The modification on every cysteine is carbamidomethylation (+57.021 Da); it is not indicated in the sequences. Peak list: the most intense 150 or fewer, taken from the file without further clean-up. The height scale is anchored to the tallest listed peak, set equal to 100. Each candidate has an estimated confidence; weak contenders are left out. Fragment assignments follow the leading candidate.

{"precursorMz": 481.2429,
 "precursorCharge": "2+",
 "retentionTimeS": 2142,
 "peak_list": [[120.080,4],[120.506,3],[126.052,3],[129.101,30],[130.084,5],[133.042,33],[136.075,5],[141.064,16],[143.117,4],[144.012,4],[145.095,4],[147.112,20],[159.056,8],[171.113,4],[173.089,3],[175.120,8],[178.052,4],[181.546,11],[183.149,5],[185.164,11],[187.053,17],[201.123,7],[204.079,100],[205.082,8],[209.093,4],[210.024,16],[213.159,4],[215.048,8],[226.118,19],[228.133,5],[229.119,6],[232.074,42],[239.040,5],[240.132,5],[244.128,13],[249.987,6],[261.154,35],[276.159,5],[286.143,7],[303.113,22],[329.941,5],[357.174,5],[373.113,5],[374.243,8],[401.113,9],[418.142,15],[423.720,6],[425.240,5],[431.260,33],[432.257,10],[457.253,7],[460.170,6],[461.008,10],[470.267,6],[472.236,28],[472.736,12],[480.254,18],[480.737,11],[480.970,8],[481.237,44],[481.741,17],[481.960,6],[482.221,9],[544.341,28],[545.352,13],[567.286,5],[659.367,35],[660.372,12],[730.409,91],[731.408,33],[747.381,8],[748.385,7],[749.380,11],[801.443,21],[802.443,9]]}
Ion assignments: y1-H2O 129.101 | y1-NH3 130.084 | a1 133.042 | internal LG-CO 143.117 | y1 147.112 | internal LG 171.113 | internal DL-CO 201.123 | a2 204.079 | a2 13C 205.082 | internal LN 228.133 | internal DL 229.119 | b2 232.074 | y2-NH3 244.128 | y2 261.154 | b3 303.113 | internal ADLG 357.174 | y3 374.243 | b4 418.142 | y4 431.260 | p-H2O 2+ 472.236 | p-H2O 2+ 13C 472.736 | p 2+ 481.237 | p 2+ 13C 481.741 | y5 544.341 | y6 659.367 | y6 13C 660.372 | y7 730.409 | y7 13C 731.408 | y8 801.443 | y8 13C 802.443
Suggested sequence: CAADLGLNK [99%]
Chemical formula: C39H68N12O14S; Theoretical neutral mass: 960.4699 Da; Matched intensity: 67%; Bonds covered: 8 of 8; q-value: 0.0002; Source protein: Adenosine 5'-monophosphoramidase HINT1 (HINT1, P49773); Species: Homo sapiens; Observed mass: 960.471 Da; Stretches of unproven order: none

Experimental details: Sample origin: Homo sapiens. Peptides were generated by digestion with trypsin. The spectra come from Orbitrap Eclipse, and fragmentation was by HCD.